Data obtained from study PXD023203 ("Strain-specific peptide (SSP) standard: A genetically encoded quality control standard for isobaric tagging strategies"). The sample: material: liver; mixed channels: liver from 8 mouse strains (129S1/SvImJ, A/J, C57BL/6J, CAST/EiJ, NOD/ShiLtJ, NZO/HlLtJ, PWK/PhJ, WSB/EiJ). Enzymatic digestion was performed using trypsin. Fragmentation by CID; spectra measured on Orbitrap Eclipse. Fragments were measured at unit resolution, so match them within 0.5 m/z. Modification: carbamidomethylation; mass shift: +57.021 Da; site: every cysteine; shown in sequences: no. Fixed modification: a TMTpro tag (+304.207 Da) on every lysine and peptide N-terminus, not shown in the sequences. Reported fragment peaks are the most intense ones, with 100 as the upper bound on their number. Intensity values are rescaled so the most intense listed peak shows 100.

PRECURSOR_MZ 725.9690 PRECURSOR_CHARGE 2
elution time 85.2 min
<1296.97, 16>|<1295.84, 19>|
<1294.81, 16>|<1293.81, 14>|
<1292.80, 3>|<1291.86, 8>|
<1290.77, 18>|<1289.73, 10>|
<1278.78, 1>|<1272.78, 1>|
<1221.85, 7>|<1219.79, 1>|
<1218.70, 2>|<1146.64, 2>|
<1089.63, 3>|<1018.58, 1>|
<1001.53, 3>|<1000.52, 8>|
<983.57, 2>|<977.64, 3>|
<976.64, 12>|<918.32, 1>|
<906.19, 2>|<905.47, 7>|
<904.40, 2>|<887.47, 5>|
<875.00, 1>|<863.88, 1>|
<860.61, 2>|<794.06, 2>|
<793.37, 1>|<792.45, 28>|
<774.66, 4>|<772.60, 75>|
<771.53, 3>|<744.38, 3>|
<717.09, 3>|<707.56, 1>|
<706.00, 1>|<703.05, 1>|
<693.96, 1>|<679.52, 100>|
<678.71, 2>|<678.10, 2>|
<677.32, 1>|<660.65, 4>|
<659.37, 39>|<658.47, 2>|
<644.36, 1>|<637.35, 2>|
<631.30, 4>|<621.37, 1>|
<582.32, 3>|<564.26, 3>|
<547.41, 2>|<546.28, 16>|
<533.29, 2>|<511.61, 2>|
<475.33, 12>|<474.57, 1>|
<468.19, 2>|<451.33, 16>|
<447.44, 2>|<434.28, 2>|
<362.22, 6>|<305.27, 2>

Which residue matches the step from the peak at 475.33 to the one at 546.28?
The step is 70.95; alanine (A) has residue mass 71.04 and matches it.

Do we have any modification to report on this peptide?
None.

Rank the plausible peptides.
{"GIAIIPMK": "firm, 99%"}

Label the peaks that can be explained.
y3+ = 679.52, b5+ = 772.60, b4+ = 659.37, y4+ = 792.45, b3+ = 546.28, y1+ = 451.33, y6+ = 976.64, b2+ = 475.33, b7+ = 1000.52, y5+ = 905.47, b1+ = 362.22, y5-H2O+ = 887.47, precursor-H2O++ = 717.09, y2+ = 582.32, y2-H2O+ = 564.26, b7+ M+1 = 1001.53, y6+ M+1 = 977.64, y7+ = 1089.63, b3+ M+1 = 547.41, a2+ = 447.44, y4+ M+1 = 793.37

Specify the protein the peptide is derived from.
Aldehyde oxidase 3 (Aox3, G3X982), residues 1002 to 1009.

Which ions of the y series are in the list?
y1, y2, y3, y4, y5, y6 and y7.

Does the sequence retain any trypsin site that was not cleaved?
The peptide contains none.

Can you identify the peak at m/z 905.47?
Peak m/z 905.47 -> y5+: the last 5 residues (IIPMK), charge 1+.